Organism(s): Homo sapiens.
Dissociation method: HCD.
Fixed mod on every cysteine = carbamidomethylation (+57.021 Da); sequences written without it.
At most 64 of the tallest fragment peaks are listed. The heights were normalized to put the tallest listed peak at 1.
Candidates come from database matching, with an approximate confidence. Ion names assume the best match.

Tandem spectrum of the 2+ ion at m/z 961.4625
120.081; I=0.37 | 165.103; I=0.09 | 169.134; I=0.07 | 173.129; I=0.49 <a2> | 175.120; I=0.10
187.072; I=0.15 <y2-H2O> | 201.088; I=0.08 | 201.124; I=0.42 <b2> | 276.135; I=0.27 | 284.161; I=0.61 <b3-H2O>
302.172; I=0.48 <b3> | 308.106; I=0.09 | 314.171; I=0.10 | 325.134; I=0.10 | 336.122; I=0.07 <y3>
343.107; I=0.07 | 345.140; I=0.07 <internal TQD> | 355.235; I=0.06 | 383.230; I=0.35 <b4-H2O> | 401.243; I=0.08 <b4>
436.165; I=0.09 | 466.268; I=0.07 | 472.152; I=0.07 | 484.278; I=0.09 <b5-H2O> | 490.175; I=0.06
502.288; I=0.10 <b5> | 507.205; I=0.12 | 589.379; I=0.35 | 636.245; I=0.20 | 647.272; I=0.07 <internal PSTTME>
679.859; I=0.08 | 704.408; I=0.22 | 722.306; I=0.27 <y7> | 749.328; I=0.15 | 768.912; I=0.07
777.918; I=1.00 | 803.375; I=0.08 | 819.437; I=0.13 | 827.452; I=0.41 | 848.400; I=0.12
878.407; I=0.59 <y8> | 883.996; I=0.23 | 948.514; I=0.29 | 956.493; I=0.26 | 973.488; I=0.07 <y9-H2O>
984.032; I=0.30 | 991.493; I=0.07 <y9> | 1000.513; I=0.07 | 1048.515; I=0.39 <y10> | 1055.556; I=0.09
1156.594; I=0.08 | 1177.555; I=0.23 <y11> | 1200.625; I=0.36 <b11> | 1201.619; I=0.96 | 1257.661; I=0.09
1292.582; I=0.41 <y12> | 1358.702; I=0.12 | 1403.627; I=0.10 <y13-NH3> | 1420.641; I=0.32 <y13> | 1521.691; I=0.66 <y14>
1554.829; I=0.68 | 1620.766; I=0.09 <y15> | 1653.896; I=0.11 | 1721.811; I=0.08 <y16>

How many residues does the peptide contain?
It has 18 residues.

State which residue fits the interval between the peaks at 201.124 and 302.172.
Gap of 101.048 observed, consistent with residue mass 101.048 for threonine (T).

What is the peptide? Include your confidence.
SITVTQDEGIRPSTTMEG
Conf.: very strong

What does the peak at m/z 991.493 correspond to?
Ion y9 is the peak at m/z 991.493: the last 9 residues (IRPSTTMEG), charge 1+.